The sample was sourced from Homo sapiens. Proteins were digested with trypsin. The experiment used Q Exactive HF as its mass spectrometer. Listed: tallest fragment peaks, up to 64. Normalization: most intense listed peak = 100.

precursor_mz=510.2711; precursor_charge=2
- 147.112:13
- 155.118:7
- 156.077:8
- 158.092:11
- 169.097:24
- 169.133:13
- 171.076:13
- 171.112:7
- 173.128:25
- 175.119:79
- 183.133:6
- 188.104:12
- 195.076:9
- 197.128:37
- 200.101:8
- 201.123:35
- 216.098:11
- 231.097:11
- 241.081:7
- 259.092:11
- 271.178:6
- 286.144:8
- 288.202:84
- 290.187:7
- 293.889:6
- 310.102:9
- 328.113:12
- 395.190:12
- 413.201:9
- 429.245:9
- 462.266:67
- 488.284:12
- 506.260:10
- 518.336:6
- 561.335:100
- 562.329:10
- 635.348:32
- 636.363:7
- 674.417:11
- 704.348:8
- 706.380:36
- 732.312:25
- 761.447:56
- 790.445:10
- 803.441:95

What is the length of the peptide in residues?
Residues: 9.

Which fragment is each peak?
  175.119 y1 +R
  288.202 y2 +L
  462.266 y4 +SS
  561.335 y5 +V
  674.417 y6 +I
  761.447 y7 +S
  259.092 b2 +EE
  158.092 y1-NH3
  271.178 y2-NH3
  241.081 b2-H2O
  328.113 b3-H2O
  231.097 a2
  173.128 SI-CO internal
  201.123 SI internal

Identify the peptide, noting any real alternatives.
#1 EESIVSSLR (confidence 99%)

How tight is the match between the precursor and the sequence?
Expected m/z 510.2720; deviation -1.8 ppm.